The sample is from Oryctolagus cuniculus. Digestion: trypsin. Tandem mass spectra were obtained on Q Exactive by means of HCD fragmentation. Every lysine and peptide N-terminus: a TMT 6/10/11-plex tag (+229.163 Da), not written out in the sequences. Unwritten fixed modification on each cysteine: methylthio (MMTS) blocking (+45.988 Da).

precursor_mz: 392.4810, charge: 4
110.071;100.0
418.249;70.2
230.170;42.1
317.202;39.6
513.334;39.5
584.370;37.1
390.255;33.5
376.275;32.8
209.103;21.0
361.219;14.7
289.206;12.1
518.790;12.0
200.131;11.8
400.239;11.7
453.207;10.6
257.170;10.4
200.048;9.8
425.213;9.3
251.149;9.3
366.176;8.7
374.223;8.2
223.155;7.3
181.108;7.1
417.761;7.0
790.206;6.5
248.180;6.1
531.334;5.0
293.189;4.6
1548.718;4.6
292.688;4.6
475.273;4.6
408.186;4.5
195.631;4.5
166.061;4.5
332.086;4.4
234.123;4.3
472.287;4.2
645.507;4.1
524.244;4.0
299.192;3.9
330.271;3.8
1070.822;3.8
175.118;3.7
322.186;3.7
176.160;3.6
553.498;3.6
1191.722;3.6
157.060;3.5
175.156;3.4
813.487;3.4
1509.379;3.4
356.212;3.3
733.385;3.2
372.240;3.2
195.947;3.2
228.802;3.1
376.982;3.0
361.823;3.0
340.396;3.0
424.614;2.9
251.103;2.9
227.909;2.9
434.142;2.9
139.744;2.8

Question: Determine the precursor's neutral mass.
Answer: Computed: 1565.895 Da. Method: (m/z − 1.00728) × 4.

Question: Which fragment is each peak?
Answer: y1 at 376.275 | y2 at 513.334 | y2^2+ at 257.170 | y3 at 584.370 | y3^2+ at 292.688 | y4^2+ at 361.219 | y5^2+ at 417.761 | y6^2+ at 475.273 | y7^2+ at 518.790 | b1 at 317.202 | b2 at 418.249 | b3 at 531.334 | b5 at 733.385 | b2-H2O at 400.239 | a1 at 289.206 | a2 at 390.255 | internal HA-CO at 181.108 | internal HA at 209.103 | internal LH-CO at 223.155 | internal LH at 251.149 | internal LHA at 322.186 | internal DLH at 366.176 | internal SDLH at 453.207 | Imm-H at 110.071 | intact tag at 230.170

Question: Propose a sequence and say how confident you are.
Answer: STLSDLHAHK
Match probability: 99%
Other possibilities: none

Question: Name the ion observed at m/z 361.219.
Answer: It is y4^2+ at m/z 361.219: the last 4 residues (HAHK), charge 2+.

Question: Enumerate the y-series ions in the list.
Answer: y1, y2, y3, y4, y5, y6 and y7.

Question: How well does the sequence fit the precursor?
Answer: Computed m/z 392.4806, giving +1.1 ppm error.